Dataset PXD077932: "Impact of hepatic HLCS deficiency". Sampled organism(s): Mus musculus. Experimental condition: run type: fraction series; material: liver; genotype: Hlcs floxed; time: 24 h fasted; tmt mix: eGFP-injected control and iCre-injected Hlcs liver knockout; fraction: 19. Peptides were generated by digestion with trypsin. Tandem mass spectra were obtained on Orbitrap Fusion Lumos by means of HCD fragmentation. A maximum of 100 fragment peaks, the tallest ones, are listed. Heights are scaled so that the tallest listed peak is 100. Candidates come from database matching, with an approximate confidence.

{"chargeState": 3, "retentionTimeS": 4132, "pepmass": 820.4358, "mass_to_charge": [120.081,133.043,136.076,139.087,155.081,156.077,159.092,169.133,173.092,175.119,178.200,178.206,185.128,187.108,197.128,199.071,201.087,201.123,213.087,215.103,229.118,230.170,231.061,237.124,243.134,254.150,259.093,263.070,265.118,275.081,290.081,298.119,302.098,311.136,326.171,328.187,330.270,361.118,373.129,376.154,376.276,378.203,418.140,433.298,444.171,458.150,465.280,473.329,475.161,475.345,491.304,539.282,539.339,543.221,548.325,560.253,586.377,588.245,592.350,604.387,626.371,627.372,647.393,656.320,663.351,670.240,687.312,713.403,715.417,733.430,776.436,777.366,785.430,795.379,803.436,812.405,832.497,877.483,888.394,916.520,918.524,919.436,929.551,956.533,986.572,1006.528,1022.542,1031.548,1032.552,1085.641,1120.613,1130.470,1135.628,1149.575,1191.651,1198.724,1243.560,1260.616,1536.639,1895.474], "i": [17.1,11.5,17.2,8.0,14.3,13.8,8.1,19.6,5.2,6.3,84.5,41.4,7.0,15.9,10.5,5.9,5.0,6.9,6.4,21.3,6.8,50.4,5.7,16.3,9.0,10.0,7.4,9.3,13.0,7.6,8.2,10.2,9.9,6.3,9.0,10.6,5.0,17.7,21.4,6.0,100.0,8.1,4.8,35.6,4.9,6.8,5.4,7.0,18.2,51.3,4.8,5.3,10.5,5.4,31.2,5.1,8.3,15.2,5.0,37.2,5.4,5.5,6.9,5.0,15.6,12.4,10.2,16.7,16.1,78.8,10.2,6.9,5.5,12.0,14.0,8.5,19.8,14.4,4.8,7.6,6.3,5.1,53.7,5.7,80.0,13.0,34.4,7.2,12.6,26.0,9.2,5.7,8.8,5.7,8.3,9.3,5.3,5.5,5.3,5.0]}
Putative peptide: GGC(cam)EAIVDTGTSLLVGPVEEVK(tmt)
Probability: 99%
Mods: carbamidomethylation on C3 and a TMT 6/10/11-plex tag on K22
Precursor mass error: +1.1 ppm
Matched intensity: 44%
Bond coverage: 13 of 21
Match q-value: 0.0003
Neutral mass: 2458.286 Da
Matched peaks: [(133.043, "immonium C(cam)"), (230.170, "intact tag"), (254.150, "int. VGP"), (275.081, "b3"), (326.171, "int. PVE"), (328.187, "int. IVD"), (361.118, "int. C(cam)EA"), (376.276, "y1"), (418.140, "int. GC(cam)EA"), (465.280, "y6 2+"), (475.161, "b5"), (475.345, "y2"), (560.253, "a6"), (586.377, "y3-H2O"), (588.245, "b6"), (604.387, "y3"), (687.312, "b7"), (715.417, "y4-H2O"), (733.430, "y4"), (832.497, "y5"), (929.551, "y6"), (986.572, "y7"), (1085.641, "y8"), (1130.470, "b12-H2O"), (1198.724, "y9"), (1243.560, "b13-H2O")]